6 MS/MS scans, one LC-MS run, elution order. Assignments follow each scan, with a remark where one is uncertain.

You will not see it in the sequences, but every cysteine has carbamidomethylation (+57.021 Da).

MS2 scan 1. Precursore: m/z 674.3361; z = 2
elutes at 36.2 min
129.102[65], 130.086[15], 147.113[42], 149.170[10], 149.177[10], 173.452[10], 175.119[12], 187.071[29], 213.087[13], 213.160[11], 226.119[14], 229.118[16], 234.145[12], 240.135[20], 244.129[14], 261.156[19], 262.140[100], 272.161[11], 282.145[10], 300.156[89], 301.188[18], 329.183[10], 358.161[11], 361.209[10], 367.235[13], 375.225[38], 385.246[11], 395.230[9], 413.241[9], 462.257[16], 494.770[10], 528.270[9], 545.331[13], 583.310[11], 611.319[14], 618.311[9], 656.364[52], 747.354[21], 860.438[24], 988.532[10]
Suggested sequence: ETEKIEEQVDK [firm]
Calculated monoisotopic mass: 1346.6565 Da | Error: +0.8 ppm | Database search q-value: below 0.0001 | Source protein: Signal recognition particle receptor FtsY (ftsY, D5RCM6) | Organism: Fusobacterium nucleatum
Fragment assignments:
129.102[65] (y_1-18), 130.086[15] (y_1-17), 147.113[42] (y_1), 149.170[10] (none), 149.177[10] (none), 173.452[10] (none), 175.119[12] (none), 187.071[29] (none), 213.087[13] (b_2-18), 213.160[11] (none), 226.119[14] (none), 229.118[16] (none), 234.145[12] (none), 240.135[20] (none), 244.129[14] (y_2-18), 261.156[19] (none), 262.140[100] (y_2), 272.161[11] (none), 282.145[10] (none), 300.156[89] (none), 301.188[18] (none), 329.183[10] (none), 358.161[11] (none), 361.209[10] (y_3), 367.235[13] (none), 375.225[38] (none), 385.246[11] (none), 395.230[9] (none), 413.241[9] (none), 462.257[16] (none), 494.770[10] (y_8^2), 528.270[9] (none), 545.331[13] (none), 583.310[11] (b_5-18), 611.319[14] (none), 618.311[9] (y_5), 656.364[52] (none), 747.354[21] (y_6), 860.438[24] (y_7), 988.532[10] (y_8)

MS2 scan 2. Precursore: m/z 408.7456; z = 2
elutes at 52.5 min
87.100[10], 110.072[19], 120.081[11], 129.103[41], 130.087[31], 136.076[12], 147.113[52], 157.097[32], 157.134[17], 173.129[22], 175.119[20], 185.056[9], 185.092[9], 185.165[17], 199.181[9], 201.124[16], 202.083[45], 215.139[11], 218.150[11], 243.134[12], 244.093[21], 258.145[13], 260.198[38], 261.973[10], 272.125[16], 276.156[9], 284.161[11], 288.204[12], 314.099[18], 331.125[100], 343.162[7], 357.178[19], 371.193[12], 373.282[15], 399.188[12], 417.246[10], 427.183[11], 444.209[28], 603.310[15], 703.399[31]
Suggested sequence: ISNELLK [good]
Calculated monoisotopic mass: 815.4753 Da | Error: +1.7 ppm | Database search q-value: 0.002 | Source protein: Glycogen synthase (glgA, Q8RF65) | Organism: Fusobacterium nucleatum
Fragment assignments:
87.100[10] (none), 110.072[19] (none), 120.081[11] (none), 129.103[41] (y_1-18), 130.087[31] (y_1-17), 136.076[12] (none), 147.113[52] (y_1), 157.097[32] (none), 157.134[17] (none), 173.129[22] (a_2), 175.119[20] (none), 185.056[9] (none), 185.092[9] (none), 185.165[17] (none), 199.181[9] (none), 201.124[16] (b_2), 202.083[45] (none), 215.139[11] (none), 218.150[11] (none), 243.134[12] (none), 244.093[21] (none), 258.145[13] (none), 260.198[38] (y_2), 261.973[10] (none), 272.125[16] (none), 276.156[9] (none), 284.161[11] (none), 288.204[12] (none), 314.099[18] (none), 331.125[100] (int SNE), 343.162[7] (none), 357.178[19] (int NEL), 371.193[12] (none), 373.282[15] (y_3), 399.188[12] (none), 417.246[10] (none), 427.183[11] (b_4-17), 444.209[28] (b_4), 603.310[15] (none), 703.399[31] (y_6)

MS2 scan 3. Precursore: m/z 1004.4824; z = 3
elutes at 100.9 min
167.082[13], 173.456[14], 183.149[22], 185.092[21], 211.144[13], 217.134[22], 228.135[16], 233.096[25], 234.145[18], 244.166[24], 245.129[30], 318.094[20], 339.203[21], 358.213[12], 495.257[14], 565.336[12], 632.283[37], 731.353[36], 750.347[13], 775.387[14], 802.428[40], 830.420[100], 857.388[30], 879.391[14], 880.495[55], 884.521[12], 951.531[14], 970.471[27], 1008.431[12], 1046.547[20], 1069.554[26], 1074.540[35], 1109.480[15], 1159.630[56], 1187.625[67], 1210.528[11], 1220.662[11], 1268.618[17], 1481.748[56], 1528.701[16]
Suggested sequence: RMGATDVVPFLPIQEM(ox)TTEECNEISK [good]
Calculated monoisotopic mass: 3010.4086 Da | Error: +5.6 ppm | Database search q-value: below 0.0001 | Source protein: glutamate formimidoyltransferase (ftcD, D5RBK0) | Organism: Fusobacterium nucleatum
Fragment assignments:
167.082[13] (none), 173.456[14] (none), 183.149[22] (none), 185.092[21] (none), 211.144[13] (none), 217.134[22] (none), 228.135[16] (none), 233.096[25] (none), 234.145[18] (y_2), 244.166[24] (none), 245.129[30] (none), 318.094[20] (none), 339.203[21] (int PIQ), 358.213[12] (int PFL), 495.257[14] (none), 565.336[12] (none), 632.283[37] (b_6), 731.353[36] (b_7), 750.347[13] (y_6), 775.387[14] (none), 802.428[40] (a_8), 830.420[100] (b_8), 857.388[30] (none), 879.391[14] (y_7), 880.495[55] (none), 884.521[12] (none), 951.531[14] (none), 970.471[27] (none), 1008.431[12] (y_8), 1046.547[20] (a_10), 1069.554[26] (none), 1074.540[35] (b_10), 1109.480[15] (y_9), 1159.630[56] (a_11), 1187.625[67] (b_11), 1210.528[11] (y_10), 1220.662[11] (none), 1268.618[17] (none), 1481.748[56] (none), 1528.701[16] (none)

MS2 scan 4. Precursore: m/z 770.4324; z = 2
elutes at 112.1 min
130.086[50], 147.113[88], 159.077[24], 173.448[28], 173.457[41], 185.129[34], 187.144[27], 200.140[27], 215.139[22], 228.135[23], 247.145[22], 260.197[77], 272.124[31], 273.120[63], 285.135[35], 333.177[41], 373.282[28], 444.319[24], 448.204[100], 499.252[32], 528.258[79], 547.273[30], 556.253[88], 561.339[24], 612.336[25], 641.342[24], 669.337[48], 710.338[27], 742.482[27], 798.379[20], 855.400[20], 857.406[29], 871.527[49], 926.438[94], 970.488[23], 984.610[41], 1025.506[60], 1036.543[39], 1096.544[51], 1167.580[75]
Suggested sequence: VGDFHIEGAVAALLK [firm]
Calculated monoisotopic mass: 1538.8457 Da | Error: +3.0 ppm | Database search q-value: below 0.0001 | Source protein: Formate--tetrahydrofolate ligase (fhs, Q8RHF4) | Organism: Fusobacterium nucleatum
Fragment assignments:
130.086[50] (y_1-17), 147.113[88] (y_1), 159.077[24] (none), 173.448[28] (none), 173.457[41] (none), 185.129[34] (int AL), 187.144[27] (none), 200.140[27] (none), 215.139[22] (none), 228.135[23] (int GAV), 247.145[22] (none), 260.197[77] (y_2), 272.124[31] (b_3), 273.120[63] (none), 285.135[35] (int FH), 333.177[41] (none), 373.282[28] (y_3), 444.319[24] (y_4), 448.204[100] (none), 499.252[32] (none), 528.258[79] (a_5), 547.273[30] (none), 556.253[88] (b_5), 561.339[24] (y_11^2), 612.336[25] (none), 641.342[24] (a_6), 669.337[48] (b_6), 710.338[27] (none), 742.482[27] (y_8), 798.379[20] (b_7), 855.400[20] (b_8), 857.406[29] (none), 871.527[49] (y_9), 926.438[94] (b_9), 970.488[23] (none), 984.610[41] (y_10), 1025.506[60] (b_10), 1036.543[39] (none), 1096.544[51] (b_11), 1167.580[75] (b_12)
Probable second peptide in the scan: SANIALLFYVDGEK (2+), giving b_2 159.077, b_3 273.120, y_3 333.177, y_4 448.204, y_5 547.273, y_6 710.338, y_7 857.406, y_8 970.488

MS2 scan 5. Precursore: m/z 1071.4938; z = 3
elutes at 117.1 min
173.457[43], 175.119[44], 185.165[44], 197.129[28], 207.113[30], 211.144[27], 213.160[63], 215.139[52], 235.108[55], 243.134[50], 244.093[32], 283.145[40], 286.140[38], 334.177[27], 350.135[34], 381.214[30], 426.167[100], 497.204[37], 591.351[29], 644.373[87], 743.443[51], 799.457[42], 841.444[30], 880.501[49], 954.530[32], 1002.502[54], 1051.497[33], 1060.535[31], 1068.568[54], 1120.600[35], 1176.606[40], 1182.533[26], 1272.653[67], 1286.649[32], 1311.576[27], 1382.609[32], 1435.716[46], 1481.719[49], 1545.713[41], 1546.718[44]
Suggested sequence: NGEGPSWGSSLFEDNAEYGFGMHVGVEALR [tentative]
Fragment assignments:
173.457[43] (none), 175.119[44] (y_1), 185.165[44] (none), 197.129[28] (none), 207.113[30] (none), 211.144[27] (none), 213.160[63] (none), 215.139[52] (none), 235.108[55] (none), 243.134[50] (none), 244.093[32] (int GEG), 283.145[40] (none), 286.140[38] (int GVE), 334.177[27] (none), 350.135[34] (int EYG), 381.214[30] (none), 426.167[100] (none), 497.204[37] (int EYGF), 591.351[29] (none), 644.373[87] (y_6), 743.443[51] (y_7), 799.457[42] (none), 841.444[30] (none), 880.501[49] (y_8), 954.530[32] (none), 1002.502[54] (none), 1051.497[33] (none), 1060.535[31] (none), 1068.568[54] (y_10), 1120.600[35] (none), 1176.606[40] (none), 1182.533[26] (none), 1272.653[67] (y_12), 1286.649[32] (none), 1311.576[27] (none), 1382.609[32] (none), 1435.716[46] (y_13), 1481.719[49] (none), 1545.713[41] (none), 1546.718[44] (none)

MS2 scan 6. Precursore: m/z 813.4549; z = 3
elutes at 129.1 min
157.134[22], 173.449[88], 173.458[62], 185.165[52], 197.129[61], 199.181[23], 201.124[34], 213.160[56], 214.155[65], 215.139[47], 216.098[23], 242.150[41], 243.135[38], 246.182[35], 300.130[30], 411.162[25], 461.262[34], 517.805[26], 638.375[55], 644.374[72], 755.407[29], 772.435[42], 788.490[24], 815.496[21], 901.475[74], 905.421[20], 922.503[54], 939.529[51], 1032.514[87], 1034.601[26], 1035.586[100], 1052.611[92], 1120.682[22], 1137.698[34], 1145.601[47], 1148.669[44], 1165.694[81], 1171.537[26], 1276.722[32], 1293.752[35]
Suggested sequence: QLEGLRLELIQLMEQGNQVVK [firm]
Calculated monoisotopic mass: 2437.3363 Da | Error: +2.7 ppm | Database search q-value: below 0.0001 | Source protein: Autotransporter beta-domain protein (HMPREF0397_0697, D5RBW2) | Organism: Fusobacterium nucleatum
Fragment assignments:
157.134[22] (none), 173.449[88] (none), 173.458[62] (none), 185.165[52] (none), 197.129[61] (none), 199.181[23] (none), 201.124[34] (none), 213.160[56] (none), 214.155[65] (a_2), 215.139[47] (int LE-28), 216.098[23] (none), 242.150[41] (b_2), 243.135[38] (int LE), 246.182[35] (y_2), 300.130[30] (int QGN), 411.162[25] (none), 461.262[34] (b_8-18^2), 517.805[26] (b_9-18^2), 638.375[55] (b_11-18^2), 644.374[72] (y_6), 755.407[29] (y_7-17), 772.435[42] (y_7), 788.490[24] (none), 815.496[21] (none), 901.475[74] (y_8), 905.421[20] (none), 922.503[54] (b_8-17), 939.529[51] (b_8), 1032.514[87] (y_9), 1034.601[26] (none), 1035.586[100] (b_9-17), 1052.611[92] (b_9), 1120.682[22] (none), 1137.698[34] (a_10), 1145.601[47] (y_10), 1148.669[44] (b_10-17), 1165.694[81] (b_10), 1171.537[26] (none), 1276.722[32] (b_11-17), 1293.752[35] (b_11)

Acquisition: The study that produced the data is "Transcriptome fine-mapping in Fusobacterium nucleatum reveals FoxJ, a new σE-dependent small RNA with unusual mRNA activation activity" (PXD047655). The sample comes from Fusobacterium nucleatum subsp. nucleatum ATCC 23726. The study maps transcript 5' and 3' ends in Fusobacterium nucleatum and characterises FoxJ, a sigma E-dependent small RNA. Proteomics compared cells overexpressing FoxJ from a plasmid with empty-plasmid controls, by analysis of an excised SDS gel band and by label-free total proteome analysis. Conditions of this sample: strain: ATCC 23726; material: cells; genome: NZ_CP028109.1. Digestion protease: trypsin. Instrument: Orbitrap Fusion, HCD.